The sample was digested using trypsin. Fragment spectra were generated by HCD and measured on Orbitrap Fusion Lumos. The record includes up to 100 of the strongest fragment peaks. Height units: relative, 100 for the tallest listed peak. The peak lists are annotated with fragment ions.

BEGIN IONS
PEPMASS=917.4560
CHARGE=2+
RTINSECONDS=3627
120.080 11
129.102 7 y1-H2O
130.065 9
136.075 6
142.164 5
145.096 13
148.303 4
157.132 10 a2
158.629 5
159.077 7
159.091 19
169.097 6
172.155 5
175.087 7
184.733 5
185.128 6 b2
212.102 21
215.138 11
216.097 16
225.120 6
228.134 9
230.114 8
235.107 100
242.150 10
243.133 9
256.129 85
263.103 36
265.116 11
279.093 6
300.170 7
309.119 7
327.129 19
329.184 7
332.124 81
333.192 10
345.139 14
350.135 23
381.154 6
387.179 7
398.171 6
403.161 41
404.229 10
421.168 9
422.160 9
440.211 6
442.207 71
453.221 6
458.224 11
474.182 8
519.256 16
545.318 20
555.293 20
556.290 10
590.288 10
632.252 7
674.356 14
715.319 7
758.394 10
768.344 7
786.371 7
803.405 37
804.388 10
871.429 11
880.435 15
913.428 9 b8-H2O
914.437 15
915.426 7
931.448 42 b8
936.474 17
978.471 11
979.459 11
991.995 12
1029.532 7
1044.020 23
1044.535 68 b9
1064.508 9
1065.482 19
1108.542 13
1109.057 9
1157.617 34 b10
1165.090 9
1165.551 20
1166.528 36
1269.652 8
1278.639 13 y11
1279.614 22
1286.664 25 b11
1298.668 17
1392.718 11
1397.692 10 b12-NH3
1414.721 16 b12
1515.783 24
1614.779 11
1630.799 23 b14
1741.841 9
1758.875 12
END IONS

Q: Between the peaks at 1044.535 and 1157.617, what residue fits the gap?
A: It works out to 113.082, which fits leucine or isoleucine (L/I) (residue mass 113.084).

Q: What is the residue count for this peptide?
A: 16 amino acid residues.

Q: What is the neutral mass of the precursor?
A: The neutral mass is 1832.897 Da, from (m/z − 1.00728) × 2.

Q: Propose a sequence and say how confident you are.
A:
1. AIIEEM(+15.99)LDLLEQSEGK | 90%
Probable co-eluting peptide: DFSALESQLQDTQELLQEENRQK (3+, m/z 917.11): b2 = 263.103, b3 = 350.135, y4 = 545.318, y6 = 803.405, y12 = 1515.783, y14 = 1758.875